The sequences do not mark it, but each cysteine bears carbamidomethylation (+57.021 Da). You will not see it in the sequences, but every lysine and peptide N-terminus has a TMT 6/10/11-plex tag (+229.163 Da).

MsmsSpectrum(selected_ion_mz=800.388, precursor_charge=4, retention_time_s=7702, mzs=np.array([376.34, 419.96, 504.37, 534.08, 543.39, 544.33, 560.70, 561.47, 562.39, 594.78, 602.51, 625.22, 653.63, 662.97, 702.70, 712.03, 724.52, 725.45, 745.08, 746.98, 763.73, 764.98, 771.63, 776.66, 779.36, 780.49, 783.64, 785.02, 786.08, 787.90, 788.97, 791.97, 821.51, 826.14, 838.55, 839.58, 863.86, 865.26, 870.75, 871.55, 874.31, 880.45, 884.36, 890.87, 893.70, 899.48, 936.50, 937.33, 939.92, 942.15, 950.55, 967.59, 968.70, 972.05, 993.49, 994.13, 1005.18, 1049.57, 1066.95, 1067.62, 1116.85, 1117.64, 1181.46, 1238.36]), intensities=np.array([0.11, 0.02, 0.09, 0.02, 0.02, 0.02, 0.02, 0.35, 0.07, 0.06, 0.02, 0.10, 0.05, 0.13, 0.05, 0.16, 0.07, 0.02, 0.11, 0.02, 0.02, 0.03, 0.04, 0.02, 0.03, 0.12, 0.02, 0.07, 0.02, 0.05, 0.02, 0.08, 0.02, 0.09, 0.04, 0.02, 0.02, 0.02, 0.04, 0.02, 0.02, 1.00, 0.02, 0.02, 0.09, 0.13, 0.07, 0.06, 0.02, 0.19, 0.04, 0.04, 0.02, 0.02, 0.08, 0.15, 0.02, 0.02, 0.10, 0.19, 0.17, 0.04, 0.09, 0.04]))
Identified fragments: y1 at 376.34; y2 at 504.37; y3 at 561.47; y3 iso1 at 562.39; b14+++ at 625.22; b15+++ at 662.97; b16+++ at 712.03; y4 at 724.52; y4 iso1 at 725.45; b17+++ at 745.08; b11-H2O++ at 746.98; y5-NH3 at 821.51; b19+++ at 826.14; y5 at 838.55; y5 iso1 at 839.58; b20+++ at 880.45; b21+++ at 899.48; b22+++ at 942.15; y6-NH3 at 950.55; b15++ at 993.49; b16++ at 1066.95; b17++ at 1116.85; b18++ at 1181.46; b19++ at 1238.36
Proposed sequence: HGFIADNQM[+15.9949]NHACMLFVENYGQK (about even); or HGFIADNQMNHACM[+15.9949]LFVENYGQK (about even)
Source protein: Polycomb protein SUZ12 (SUZ12, Q15022)
Position in protein: 624-646

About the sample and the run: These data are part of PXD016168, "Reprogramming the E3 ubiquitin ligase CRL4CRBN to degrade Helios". Sample source (organism): Homo sapiens. Sample conditions: run type: fraction series; strain: Jurkat; material: cells; health: T-cell acute lymphoblastic leukemia cell line; time: 4 hours; tmt channels: vehicle (DMSO) x3, ALV1 1 µM, ALV2 1 µM; fraction: 21. Protease used: trypsin. The peptide ions were fragmented by CID; the mass spectrometer was Orbitrap Fusion Lumos. Low-resolution MS/MS; allow 0.5 m/z on fragment masses.